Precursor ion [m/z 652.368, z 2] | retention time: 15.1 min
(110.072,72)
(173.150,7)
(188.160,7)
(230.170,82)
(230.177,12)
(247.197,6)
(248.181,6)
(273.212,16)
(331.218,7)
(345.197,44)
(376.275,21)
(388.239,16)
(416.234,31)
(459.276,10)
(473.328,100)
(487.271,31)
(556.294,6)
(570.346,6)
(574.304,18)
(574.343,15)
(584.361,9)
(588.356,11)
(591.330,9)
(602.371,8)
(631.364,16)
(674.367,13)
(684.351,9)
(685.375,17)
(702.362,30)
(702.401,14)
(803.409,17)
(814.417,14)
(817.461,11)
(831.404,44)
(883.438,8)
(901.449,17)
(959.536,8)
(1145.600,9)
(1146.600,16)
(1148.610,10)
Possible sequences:
- (+229.16)-DAASQEPK(+229.16) (confidence 99%)
Mods: a TMT 6/10/11-plex tag on the N-terminus and a TMT 6/10/11-plex tag on K8 | Molecular formula: C50[13C]8H96N12[15N]2O19 | Bonds covered: 7 of 7 | Protein match: Pre-mRNA-splicing factor ATP-dependent RNA helicase DHX16 (DHX16, O60231) | Position in protein: 345-352 | Taxon: Homo sapiens | Order not shown by the fragments: none
Peak assignments:
(110.072,72) "unknown"
(173.150,7) "unknown"
(188.160,7) "unknown"
(230.170,82) "tag ion"
(230.177,12) "unknown"
(247.197,6) "unknown"
(248.181,6) "unknown"
(273.212,16) "unknown"
(331.218,7) "unknown"
(345.197,44) "b1"
(376.275,21) "y1"
(388.239,16) "a2"
(416.234,31) "b2"
(459.276,10) "a3"
(473.328,100) "y2"
(487.271,31) "b3"
(556.294,6) "b4-H2O"
(570.346,6) "unknown"
(574.304,18) "b4"
(574.343,15) "unknown"
(584.361,9) "y3-H2O"
(588.356,11) "unknown"
(591.330,9) "unknown"
(602.371,8) "y3"
(631.364,16) "unknown"
(674.367,13) "a5"
(684.351,9) "b5-H2O"
(685.375,17) "unknown"
(702.362,30) "b5"
(702.401,14) "unknown"
(803.409,17) "a6"
(814.417,14) "unknown"
(817.461,11) "y5"
(831.404,44) "b6"
(883.438,8) "unknown"
(901.449,17) "unknown"
(959.536,8) "y7"
(1145.600,9) "unknown"
(1146.600,16) "unknown"
(1148.610,10) "unknown"

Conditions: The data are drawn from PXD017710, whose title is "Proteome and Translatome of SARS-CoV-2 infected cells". The sample originates from Homo sapiens. Recorded for this sample: run type: fraction series; material: cells; fraction: 1. Peptides were generated by digestion with trypsin. Mass spectrometer Q Exactive HF, fragmentation HCD.